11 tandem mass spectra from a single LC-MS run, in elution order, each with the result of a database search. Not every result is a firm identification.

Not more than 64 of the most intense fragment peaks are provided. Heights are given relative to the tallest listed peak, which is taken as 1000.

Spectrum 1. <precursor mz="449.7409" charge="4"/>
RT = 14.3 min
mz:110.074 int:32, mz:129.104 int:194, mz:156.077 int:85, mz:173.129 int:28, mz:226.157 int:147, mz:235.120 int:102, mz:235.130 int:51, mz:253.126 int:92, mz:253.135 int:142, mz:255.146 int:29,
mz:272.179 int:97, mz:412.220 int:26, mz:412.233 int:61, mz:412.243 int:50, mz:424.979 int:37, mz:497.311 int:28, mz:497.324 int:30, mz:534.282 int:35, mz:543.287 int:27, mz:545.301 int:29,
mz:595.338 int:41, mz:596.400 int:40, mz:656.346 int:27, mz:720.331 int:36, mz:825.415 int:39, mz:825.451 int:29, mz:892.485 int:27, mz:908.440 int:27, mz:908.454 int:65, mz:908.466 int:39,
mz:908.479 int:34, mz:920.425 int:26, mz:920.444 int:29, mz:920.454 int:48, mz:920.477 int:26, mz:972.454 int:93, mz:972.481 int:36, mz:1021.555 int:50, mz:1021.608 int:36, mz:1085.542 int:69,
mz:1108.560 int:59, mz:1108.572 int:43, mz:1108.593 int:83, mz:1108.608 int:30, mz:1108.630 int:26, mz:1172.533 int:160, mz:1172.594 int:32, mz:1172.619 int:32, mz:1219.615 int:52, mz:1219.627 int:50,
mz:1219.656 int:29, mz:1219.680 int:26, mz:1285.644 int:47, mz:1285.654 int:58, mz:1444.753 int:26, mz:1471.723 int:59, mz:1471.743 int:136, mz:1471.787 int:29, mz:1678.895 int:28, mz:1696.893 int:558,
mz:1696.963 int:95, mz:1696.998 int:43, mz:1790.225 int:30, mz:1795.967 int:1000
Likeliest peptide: VPKWISIM(ox)TERSVPH
Chance of being right: 0.99
Assignments: {"156.077": "y1", "253.126": "y2", "595.338": "y5", "825.415": "y7", "972.454": "y8", "1085.542": "y9", "1172.594": "y10", "1285.654": "y11", "1471.743": "y12", "1696.893": "y14", "424.979": "y14^4", "1444.753": "b12", "235.120": "y2-H2O", "908.454": "y8-CH4SO", "1108.572": "y10-CH4SO", "1678.895": "y14-H2O", "412.233": "int. PKW", "110.074": "imm(H)"}

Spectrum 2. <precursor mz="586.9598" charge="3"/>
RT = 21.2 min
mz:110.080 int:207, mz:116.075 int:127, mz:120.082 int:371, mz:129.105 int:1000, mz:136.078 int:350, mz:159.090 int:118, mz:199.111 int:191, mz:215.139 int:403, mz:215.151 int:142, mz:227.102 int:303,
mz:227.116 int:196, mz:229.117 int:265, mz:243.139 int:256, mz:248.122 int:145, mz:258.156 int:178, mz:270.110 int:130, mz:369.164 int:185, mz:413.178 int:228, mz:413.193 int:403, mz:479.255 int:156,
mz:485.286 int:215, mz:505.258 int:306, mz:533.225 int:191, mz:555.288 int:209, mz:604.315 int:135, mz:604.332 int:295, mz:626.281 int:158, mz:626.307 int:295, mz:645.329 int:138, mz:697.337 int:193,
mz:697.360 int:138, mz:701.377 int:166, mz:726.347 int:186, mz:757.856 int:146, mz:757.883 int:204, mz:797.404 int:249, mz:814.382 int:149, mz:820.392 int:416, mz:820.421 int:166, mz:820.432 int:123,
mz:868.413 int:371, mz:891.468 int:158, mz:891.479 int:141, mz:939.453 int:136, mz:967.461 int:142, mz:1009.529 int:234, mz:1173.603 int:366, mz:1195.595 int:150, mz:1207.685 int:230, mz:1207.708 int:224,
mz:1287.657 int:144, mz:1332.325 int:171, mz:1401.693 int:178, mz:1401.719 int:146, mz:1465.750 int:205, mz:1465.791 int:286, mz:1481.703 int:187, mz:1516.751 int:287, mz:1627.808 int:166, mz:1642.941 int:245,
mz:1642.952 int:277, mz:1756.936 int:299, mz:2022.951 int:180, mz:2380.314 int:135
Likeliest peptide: LEPEWAAAASEVKEQT
Chance of being right: 0.90
Assignments: {"248.122": "y2", "505.258": "y4", "604.332": "y5", "820.392": "y7", "1516.751": "y14", "726.347": "b6", "868.413": "b8", "939.453": "b9", "814.382": "y15-H2O^2", "215.139": "a2", "159.090": "imm(W)"}

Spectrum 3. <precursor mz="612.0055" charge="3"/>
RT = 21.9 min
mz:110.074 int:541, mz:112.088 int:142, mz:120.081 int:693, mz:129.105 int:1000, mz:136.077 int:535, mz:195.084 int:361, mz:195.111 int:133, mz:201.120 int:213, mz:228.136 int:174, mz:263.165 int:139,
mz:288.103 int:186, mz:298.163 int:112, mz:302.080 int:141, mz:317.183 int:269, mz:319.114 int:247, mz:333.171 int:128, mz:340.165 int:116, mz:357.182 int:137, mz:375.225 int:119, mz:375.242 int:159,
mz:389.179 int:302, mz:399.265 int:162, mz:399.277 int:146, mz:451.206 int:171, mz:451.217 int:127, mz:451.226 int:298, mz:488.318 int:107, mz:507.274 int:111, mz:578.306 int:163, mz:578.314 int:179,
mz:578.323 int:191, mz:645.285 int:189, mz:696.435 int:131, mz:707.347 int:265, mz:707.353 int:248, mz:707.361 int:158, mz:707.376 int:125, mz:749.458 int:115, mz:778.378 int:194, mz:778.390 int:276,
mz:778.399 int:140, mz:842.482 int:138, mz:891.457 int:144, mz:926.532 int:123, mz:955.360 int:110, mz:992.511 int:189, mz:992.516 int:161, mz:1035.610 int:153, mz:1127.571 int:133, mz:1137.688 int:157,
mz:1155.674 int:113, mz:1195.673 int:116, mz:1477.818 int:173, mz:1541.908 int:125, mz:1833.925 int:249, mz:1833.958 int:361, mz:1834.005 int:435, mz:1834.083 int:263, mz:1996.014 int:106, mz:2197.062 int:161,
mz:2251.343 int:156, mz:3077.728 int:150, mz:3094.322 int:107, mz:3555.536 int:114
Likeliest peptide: NLEPKFITLAEACTKR
Chance of being right: 0.99
Assignments: {"507.274": "y4", "578.306": "y5", "707.353": "y6", "778.390": "y7", "891.457": "y8", "992.516": "y9", "1477.818": "y13", "228.136": "b2", "357.182": "b3", "842.482": "b7", "707.361": "b13-NH3^2", "1834.005": "precursor", "112.088": "imm(R-NH3)", "120.081": "imm(F)"}

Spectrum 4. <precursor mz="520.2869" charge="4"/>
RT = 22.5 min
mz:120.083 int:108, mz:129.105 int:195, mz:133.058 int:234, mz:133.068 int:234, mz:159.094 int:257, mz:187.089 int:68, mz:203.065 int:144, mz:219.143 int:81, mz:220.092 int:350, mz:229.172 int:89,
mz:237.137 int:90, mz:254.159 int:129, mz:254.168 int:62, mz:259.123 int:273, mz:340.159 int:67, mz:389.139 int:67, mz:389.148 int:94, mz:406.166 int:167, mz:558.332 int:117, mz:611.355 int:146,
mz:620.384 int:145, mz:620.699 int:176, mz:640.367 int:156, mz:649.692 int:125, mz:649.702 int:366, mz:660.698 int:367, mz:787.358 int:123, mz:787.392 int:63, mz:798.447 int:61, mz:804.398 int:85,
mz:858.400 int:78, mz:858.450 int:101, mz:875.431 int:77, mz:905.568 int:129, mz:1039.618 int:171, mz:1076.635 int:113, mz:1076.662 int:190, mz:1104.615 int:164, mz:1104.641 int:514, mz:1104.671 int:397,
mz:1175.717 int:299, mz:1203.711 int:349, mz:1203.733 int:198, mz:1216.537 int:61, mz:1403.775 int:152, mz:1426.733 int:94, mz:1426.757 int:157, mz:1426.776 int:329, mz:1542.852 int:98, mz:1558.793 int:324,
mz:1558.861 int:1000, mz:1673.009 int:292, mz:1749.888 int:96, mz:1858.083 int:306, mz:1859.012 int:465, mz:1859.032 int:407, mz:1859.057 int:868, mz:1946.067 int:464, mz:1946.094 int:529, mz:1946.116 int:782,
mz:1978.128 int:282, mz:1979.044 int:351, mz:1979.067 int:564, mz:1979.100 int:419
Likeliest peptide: VPRLWPRAGAVAERLWSN
Chance of being right: 0.90
Assignments: {"220.092": "y2", "406.166": "y3", "804.398": "y6", "875.431": "y7", "1426.757": "y13", "1979.067": "y17", "1104.641": "b10", "1203.711": "b11", "1403.775": "b13", "558.332": "b15^3", "1859.057": "b16", "1946.094": "b17", "203.065": "y2-NH3", "389.148": "y3-NH3", "787.358": "y6-NH3", "858.400": "y7-NH3", "1542.852": "b14-NH3", "1175.717": "a11", "159.094": "imm(W)"}

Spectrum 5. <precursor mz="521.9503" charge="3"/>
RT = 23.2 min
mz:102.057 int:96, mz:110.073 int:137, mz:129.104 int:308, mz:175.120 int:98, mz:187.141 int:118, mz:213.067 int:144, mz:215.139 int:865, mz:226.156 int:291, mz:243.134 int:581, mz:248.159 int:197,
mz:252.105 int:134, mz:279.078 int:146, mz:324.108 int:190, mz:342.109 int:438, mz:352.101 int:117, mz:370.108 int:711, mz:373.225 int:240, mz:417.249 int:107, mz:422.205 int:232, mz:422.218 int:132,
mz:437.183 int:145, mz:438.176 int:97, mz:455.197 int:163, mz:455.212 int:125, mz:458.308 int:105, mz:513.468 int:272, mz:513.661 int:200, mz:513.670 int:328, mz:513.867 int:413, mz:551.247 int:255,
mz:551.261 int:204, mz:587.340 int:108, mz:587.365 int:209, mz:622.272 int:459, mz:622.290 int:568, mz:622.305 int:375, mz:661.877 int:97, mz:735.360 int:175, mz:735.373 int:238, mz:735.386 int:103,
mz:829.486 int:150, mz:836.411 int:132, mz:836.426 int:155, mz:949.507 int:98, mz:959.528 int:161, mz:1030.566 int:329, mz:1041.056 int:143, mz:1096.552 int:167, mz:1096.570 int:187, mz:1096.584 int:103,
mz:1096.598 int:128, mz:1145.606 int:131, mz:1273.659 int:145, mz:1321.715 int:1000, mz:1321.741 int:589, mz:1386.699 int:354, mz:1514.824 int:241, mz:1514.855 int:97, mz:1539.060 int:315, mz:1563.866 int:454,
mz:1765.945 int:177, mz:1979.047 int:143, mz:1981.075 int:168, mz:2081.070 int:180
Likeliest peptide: LEPKFITLAEACTK
Chance of being right: 0.99
Assignments: {"248.159": "y2", "422.205": "y4", "551.247": "y5", "622.290": "y6", "735.373": "y7", "836.411": "y8", "949.507": "y9", "1096.570": "y10", "1321.715": "y12", "243.134": "b2", "829.486": "b7", "215.139": "a2", "373.225": "int. PKF"}

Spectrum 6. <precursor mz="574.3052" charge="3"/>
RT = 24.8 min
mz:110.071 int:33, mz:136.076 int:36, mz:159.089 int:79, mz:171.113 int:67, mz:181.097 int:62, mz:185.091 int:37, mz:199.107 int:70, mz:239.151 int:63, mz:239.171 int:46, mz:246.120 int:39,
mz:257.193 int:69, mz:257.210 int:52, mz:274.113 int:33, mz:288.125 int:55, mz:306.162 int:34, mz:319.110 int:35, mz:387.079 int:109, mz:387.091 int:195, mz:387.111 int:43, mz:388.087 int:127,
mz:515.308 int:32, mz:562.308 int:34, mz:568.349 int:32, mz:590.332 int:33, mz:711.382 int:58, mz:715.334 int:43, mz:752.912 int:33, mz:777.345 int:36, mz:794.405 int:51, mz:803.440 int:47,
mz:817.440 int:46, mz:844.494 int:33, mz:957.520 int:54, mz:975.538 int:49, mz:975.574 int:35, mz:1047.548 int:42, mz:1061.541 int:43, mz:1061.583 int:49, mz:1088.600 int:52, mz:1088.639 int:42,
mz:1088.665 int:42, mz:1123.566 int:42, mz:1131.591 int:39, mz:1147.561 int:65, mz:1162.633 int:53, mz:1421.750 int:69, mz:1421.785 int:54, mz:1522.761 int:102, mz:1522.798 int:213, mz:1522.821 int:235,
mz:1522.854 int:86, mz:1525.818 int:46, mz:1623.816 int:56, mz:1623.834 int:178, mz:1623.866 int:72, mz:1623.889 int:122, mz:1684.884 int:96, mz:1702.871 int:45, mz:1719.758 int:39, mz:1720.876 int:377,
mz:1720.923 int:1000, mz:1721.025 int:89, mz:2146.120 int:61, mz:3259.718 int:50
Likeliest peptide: PTTGEFLGRTAKSWGL
Chance of being right: 0.90
Assignments: {"590.332": "y5", "975.538": "y9", "1088.639": "y10", "1421.750": "y13", "711.382": "y13^2", "1522.798": "y14", "1623.834": "y15", "199.107": "b2", "1131.591": "b11", "957.520": "y9-H2O", "752.912": "y14-H2O^2", "181.097": "b2-H2O", "171.113": "a2", "159.089": "imm(W)"}

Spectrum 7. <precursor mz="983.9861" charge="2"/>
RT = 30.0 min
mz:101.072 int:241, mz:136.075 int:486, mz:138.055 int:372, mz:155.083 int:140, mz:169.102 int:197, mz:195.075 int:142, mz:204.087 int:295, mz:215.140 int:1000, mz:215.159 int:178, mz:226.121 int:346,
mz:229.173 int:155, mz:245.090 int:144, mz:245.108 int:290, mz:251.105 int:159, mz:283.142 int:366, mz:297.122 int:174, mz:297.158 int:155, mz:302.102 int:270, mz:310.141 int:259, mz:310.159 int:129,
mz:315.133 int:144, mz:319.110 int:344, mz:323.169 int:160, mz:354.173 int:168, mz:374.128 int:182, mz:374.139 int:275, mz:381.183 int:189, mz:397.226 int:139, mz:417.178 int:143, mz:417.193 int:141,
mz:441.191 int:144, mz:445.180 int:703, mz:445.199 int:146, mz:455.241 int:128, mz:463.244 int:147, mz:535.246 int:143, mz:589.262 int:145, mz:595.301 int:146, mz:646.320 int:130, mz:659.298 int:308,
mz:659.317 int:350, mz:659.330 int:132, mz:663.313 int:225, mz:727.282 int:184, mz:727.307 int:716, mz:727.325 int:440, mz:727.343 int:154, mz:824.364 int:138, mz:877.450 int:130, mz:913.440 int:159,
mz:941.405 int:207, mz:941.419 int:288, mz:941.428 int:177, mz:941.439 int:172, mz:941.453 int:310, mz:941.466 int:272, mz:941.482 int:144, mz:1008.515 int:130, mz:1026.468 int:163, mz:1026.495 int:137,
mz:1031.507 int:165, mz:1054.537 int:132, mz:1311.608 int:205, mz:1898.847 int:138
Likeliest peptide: GDEIGLDAAALPGQPM(ox)EAPV
Chance of being right: 0.15
Not ruled out: VDEPPVFEPGFYFVEVP (0.10); none of these (0.75)
Assignments, assuming the first: {"215.140": "y2", "659.298": "y6", "941.439": "y9", "1054.537": "y10", "302.102": "b3", "913.440": "b10", "1026.495": "b11", "877.450": "y9-CH4SO", "824.364": "b9-H2O", "1008.515": "b11-H2O", "101.072": "imm(Q)"}

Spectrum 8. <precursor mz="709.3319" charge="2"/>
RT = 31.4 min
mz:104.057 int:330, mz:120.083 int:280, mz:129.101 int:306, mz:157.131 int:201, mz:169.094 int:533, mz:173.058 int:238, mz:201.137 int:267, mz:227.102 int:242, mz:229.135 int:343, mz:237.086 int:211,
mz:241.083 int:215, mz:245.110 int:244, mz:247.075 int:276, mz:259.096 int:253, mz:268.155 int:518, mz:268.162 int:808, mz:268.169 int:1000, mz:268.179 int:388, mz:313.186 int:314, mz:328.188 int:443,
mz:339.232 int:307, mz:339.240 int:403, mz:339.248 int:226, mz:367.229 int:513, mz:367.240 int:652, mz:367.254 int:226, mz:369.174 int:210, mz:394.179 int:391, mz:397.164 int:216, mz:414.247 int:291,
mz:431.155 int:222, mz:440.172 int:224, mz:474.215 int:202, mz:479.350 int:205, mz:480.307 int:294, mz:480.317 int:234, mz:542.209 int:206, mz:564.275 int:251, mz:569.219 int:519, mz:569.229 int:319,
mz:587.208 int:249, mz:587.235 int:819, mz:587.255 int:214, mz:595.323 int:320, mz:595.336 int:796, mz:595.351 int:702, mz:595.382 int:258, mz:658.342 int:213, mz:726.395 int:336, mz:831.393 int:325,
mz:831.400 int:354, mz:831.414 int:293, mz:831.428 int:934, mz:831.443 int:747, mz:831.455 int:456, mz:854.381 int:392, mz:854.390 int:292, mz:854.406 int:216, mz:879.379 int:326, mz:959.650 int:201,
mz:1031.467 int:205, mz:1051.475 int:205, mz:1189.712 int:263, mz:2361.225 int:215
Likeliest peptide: GDEEGVPAVVIDMS
Chance of being right: 0.90
Assignments: {"237.086": "y2", "564.275": "y5", "831.428": "y8", "173.058": "b2", "587.235": "b6", "854.390": "b9", "569.219": "b6-H2O"}

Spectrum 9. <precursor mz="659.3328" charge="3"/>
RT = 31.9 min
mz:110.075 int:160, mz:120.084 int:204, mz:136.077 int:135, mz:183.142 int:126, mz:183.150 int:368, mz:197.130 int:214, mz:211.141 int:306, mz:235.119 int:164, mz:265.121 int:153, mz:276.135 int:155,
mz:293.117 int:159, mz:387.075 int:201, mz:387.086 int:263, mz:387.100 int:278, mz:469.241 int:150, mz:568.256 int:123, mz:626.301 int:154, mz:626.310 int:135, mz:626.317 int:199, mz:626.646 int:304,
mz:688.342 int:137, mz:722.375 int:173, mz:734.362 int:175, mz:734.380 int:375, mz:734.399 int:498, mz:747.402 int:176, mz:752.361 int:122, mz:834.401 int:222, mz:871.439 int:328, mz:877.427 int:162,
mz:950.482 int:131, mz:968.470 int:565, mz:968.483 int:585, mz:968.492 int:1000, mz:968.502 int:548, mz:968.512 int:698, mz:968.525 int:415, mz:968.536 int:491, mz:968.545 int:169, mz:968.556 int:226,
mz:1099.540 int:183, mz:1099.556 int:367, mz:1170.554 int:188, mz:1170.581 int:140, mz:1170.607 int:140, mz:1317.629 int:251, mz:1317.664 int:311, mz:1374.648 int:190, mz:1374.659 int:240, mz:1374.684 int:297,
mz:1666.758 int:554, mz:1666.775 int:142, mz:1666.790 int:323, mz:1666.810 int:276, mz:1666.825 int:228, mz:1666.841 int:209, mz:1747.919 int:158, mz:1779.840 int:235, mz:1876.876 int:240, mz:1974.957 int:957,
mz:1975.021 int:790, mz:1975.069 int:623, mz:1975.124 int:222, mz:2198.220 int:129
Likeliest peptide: VPIYEGFAMPHSIMRID
Chance of being right: 0.99
Assignments: {"734.380": "y6", "871.439": "y7", "968.502": "y8", "1099.540": "y9", "1170.581": "y10", "1317.629": "y11", "1374.659": "y12", "752.361": "y13^2", "1666.775": "y14", "1779.840": "y15", "1876.876": "y16", "626.310": "y16^3", "197.130": "b2", "950.482": "y8-H2O", "136.077": "imm(Y)"}

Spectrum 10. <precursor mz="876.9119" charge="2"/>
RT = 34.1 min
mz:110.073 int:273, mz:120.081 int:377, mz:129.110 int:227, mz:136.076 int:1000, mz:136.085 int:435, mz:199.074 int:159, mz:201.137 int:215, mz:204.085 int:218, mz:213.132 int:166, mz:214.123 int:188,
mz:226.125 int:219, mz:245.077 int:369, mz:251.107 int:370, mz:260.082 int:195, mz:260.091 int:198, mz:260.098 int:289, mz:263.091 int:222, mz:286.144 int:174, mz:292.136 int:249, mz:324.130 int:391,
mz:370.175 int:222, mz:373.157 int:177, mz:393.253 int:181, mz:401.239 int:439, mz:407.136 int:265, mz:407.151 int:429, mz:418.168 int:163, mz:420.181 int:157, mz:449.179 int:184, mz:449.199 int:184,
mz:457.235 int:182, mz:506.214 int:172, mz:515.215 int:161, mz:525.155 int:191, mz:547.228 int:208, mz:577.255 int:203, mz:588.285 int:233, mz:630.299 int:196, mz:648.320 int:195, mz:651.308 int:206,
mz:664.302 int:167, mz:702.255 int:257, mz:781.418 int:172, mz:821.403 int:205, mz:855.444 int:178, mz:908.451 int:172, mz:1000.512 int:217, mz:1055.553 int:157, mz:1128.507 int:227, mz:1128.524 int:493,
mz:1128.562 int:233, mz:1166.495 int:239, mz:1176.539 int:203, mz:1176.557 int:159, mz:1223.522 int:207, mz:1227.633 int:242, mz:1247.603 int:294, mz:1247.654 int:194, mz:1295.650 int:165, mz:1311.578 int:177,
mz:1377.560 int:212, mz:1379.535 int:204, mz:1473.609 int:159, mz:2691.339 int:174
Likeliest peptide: AAADFTAKVWDAVSGDE
Chance of being right: 0.90
Assignments: {"263.091": "y2", "407.136": "y4", "506.214": "y5", "1176.539": "y11", "577.255": "b6", "1176.557": "b11", "1247.603": "b12", "245.077": "y2-H2O", "630.299": "b7-H2O", "120.081": "imm(F)"}

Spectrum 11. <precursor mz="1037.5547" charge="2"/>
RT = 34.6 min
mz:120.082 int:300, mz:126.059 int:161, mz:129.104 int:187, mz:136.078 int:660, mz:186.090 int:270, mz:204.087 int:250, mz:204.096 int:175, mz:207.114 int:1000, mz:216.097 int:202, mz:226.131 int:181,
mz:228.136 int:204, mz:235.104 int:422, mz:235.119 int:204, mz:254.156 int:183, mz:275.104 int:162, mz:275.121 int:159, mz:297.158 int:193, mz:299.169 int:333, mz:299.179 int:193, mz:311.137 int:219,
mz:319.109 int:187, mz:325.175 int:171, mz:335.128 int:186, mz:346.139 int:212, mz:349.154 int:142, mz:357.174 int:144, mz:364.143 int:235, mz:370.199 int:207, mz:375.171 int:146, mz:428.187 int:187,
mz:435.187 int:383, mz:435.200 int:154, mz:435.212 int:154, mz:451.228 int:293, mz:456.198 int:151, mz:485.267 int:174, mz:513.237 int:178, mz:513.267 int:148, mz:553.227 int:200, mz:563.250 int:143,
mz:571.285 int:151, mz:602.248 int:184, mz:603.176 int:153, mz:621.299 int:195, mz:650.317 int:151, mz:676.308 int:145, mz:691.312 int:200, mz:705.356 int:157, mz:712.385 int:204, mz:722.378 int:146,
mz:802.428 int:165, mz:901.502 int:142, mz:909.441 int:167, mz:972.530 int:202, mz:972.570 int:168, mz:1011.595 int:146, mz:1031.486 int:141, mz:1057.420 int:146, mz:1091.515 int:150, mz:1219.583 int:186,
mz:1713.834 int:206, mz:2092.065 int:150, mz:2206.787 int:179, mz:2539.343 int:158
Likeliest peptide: SFEAQGALANIAVDKANLEI
Chance of being right: 0.90
Assignments: {"802.428": "y7", "901.502": "y8", "972.530": "y9", "235.104": "b2", "435.187": "b4", "563.250": "b5", "691.312": "b7", "346.139": "b3-H2O", "602.248": "b6-H2O", "207.114": "a2", "299.169": "int. LAN", "357.174": "int. NLE", "120.082": "imm(F)"}

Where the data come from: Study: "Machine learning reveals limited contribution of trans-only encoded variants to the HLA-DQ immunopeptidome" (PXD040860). The sample material stems from Homo sapiens. Peptides analyzed as is, no protease digest. MS/MS acquired on TripleTOF 5600.